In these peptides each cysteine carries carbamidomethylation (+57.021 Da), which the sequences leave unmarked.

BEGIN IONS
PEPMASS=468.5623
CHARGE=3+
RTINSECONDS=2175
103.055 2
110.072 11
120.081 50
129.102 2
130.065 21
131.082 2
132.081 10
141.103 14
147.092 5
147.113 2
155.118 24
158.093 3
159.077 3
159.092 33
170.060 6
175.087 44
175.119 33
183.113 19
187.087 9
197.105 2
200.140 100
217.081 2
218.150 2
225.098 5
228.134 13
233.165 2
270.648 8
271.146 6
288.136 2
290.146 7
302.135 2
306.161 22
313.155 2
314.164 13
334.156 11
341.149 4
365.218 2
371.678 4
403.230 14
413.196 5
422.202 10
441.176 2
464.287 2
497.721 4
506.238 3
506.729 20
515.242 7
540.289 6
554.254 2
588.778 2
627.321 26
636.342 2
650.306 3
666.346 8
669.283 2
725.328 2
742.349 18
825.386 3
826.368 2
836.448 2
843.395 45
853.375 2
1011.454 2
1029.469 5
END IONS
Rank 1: NIFWTDSHLDR 0.99
Precursor error: +1.5 ppm
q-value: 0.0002
Measured neutral mass: 1402.665 Da
Annotated peaks:
200.140  a2
120.081  Imm-F
843.395  y7
175.119  y1
159.092  Imm-W
627.321  y5
306.161  int. FW-CO
506.729  y8-NH3++
742.349  y6
403.230  y3
228.134  b2
314.164  y5++
334.156  int. FW
110.072  Imm-H
422.202  y7++
270.648  y4++
290.146  y2
515.242  y8++
540.289  y4
225.098  int. SH
1029.469  y8
413.196  y7-H2O++
371.678  y6++
825.386  y7-H2O
158.093  y1-NH3
506.238  y8-H2O++
826.368  y7-NH3
441.176  int. TDSH
197.105  int. SH-CO
725.328  y6-NH3
588.778  y9++
217.081  int. TD
288.136  int. WT

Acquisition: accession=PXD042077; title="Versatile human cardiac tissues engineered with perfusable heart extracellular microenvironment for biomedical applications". Species of origin: Sus scrofa domesticus. Conditions of this sample: material: decellularized heart extracellular matrix hydrogel. Proteolysis was carried out with trypsin. Mass spectrometer Q Exactive HF, fragmentation HCD.